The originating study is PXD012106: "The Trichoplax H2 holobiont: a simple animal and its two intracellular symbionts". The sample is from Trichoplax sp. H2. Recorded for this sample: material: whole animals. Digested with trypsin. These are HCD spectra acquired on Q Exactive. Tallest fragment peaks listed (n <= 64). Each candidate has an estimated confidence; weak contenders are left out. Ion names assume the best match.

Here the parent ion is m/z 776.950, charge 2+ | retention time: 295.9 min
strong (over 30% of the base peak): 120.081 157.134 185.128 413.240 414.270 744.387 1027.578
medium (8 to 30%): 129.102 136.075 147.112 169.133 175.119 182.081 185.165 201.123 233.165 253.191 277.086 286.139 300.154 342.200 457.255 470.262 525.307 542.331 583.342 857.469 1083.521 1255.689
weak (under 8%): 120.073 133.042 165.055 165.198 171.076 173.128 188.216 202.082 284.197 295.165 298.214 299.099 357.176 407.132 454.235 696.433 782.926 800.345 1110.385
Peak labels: 147.11 is y1; 414.27 is y4; 542.33 is y5; 744.39 is y7; 857.47 is y8; 1027.58 is y10; 1255.69 is y12; 185.13 is b2; 298.21 is b3; 413.24 is b4; 583.34 is b6; 696.43 is b7; 129.10 is y1-18; 201.12 is y2-17; 525.31 is y5-17; 157.13 is a2; 284.20 is internal LGL; 286.14 is internal DLG; 342.20 is internal IID
Leading candidate: AIIDLGLLSDQPVAK [0.99]
Formula: C70H121N17O22; Calculated monoisotopic mass: 1551.8872 Da; Bond coverage: 10 of 14; From protein: Uncharacterized protein (TRIADDRAFT_36926, B3RKH6); Residues: 795-809; Observed mass: 1551.885 Da; Stretches of unproven order: A1-I2, S9-D10, P12-A14